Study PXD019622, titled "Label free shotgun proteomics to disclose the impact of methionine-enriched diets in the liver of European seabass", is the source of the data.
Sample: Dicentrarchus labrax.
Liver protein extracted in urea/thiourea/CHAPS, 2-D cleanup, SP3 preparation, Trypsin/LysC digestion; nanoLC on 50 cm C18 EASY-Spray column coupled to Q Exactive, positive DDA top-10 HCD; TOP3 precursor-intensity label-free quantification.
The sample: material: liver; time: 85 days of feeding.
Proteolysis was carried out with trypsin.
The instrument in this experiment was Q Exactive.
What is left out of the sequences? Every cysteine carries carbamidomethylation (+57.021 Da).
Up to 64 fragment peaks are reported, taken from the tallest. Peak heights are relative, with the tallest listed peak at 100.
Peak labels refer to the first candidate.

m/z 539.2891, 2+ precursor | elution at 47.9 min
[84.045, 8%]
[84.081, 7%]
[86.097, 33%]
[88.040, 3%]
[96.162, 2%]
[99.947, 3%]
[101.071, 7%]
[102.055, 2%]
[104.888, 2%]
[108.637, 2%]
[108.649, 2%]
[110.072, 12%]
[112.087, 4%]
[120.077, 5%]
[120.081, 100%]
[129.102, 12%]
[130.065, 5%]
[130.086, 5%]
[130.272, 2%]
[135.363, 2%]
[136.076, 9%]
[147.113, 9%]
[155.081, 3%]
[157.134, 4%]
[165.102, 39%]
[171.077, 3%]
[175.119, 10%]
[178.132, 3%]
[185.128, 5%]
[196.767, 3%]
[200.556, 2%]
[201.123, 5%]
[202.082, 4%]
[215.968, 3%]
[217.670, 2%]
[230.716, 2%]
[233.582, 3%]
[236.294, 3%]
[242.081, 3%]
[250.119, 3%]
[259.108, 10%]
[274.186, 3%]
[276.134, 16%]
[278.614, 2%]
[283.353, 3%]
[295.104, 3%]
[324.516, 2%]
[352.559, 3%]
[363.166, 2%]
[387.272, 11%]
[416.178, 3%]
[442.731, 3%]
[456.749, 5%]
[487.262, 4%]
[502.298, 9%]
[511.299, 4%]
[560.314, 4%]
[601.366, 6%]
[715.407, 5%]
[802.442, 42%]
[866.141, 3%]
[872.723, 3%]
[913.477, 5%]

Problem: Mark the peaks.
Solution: {"84.045": "Imm-Q-NH3", "86.097": "Imm-L/I", "88.040": "Imm-D", "101.071": "Imm-Q", "112.087": "Imm-R-NH3", "120.081": "Imm-F", "175.119": "y1", "202.082": "internal-SN", "259.108": "b2-NH3", "274.186": "y2", "276.134": "b2", "363.166": "b3", "387.272": "y3", "416.178": "internal-SNVD", "456.749": "y8-H2O^2", "502.298": "y4", "601.366": "y5", "715.407": "y6", "802.442": "y7", "913.477": "y8-NH3"}

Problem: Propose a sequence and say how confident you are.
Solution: {"FQSNVDIVR": "99%"}

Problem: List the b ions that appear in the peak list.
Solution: b2 and b3.